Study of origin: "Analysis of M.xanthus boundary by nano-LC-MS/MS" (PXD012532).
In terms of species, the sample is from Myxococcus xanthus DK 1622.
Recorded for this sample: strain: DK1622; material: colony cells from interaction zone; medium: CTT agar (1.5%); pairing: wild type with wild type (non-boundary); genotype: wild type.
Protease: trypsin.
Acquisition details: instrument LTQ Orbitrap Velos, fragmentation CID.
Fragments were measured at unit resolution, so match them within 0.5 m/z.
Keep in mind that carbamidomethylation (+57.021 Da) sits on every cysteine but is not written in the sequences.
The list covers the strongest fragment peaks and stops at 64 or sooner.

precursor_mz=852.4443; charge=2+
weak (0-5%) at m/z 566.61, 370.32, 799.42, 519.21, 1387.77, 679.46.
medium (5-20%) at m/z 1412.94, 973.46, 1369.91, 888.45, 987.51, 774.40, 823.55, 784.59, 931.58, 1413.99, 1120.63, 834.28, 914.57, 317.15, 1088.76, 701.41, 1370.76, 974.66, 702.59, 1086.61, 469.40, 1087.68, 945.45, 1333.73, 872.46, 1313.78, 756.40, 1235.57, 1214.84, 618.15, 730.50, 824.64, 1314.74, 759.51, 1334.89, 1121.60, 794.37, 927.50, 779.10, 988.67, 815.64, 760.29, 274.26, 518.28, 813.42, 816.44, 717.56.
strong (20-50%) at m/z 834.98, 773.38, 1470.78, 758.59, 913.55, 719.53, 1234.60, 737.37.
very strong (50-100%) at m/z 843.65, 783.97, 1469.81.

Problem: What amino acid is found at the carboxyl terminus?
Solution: R = arginine.

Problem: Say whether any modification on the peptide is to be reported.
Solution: No, none.

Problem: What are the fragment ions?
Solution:
317.15,y3
773.38,y7
888.45,y8
987.51,y9
1086.61,y10
1313.78,y12
1412.94,y13
1469.81,y14
783.97,y15++
717.56,b7
931.58,b9
1387.77,b13
756.40,y7-NH3
274.26,b3-H2O
799.42,b8-NH3
913.55,b9-H2O
843.65,precursor-H2O++
774.40,y7 isotope
914.57,b9-H2O isotope
988.67,y9 isotope
1314.74,y12 isotope
1413.99,y13 isotope
1470.78,y14 isotope

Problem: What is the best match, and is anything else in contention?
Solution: HPGVVQVVDQNVDAAR
Match confidence: very high

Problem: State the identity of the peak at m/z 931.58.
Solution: The ion at m/z 931.58 is b9, corresponding to the first 9 residues (HPGVVQVVD), charge 1+.

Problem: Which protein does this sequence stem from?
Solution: Serine-threonine protein kinase (MXAN_1088, Q1DDC5), residues 301 to 316.

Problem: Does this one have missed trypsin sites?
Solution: Zero missed sites.